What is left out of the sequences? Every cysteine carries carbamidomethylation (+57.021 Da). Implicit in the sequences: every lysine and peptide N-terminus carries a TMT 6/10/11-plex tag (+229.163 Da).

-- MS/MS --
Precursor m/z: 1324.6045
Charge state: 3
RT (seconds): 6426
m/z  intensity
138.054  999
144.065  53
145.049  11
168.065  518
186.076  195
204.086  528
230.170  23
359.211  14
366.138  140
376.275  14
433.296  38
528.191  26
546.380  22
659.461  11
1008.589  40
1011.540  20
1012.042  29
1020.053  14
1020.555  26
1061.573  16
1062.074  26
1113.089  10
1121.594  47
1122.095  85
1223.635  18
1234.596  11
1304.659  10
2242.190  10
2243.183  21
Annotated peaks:
376.28	y1 +K
433.30	y2 +G
546.38	y3 +L
659.46	y4 +I
1008.59	y7 +GYE
359.21	b1 +E
138.05	oxonium HexNAc fragment
144.07	oxonium HexNAc fragment
168.07	oxonium HexNAc-2H2O
186.08	oxonium HexNAc-H2O
204.09	oxonium HexNAc
366.14	oxonium HexHexNAc
528.19	oxonium Hex2HexNAc
1020.05	Y0 2+
1121.59	Y1 2+
2242.19	Y1
230.17	whole tag
1020.56	Y0 2+ isotope
1122.10	Y1 2+ isotope
2243.18	Y1 isotope
Sequence: EAGNITTDGYEILGK, glycosylated (about 1931 Da of glycan, composition uncertain), taking the precursor as the M+2 isotope peak (very likely, 90%)
Precursor neutral mass: 3970.792 Da

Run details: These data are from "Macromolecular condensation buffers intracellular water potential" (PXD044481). The sample comes from Mus musculus. Sample conditions: material: primary lung fibroblasts; tmt channels: control, hypoosmotic, hyperosmotic, low temperature, high temperature (duplicates) mixed in one run. Proteolysis: trypsin. The spectra come from Q Exactive, and fragmentation was by HCD.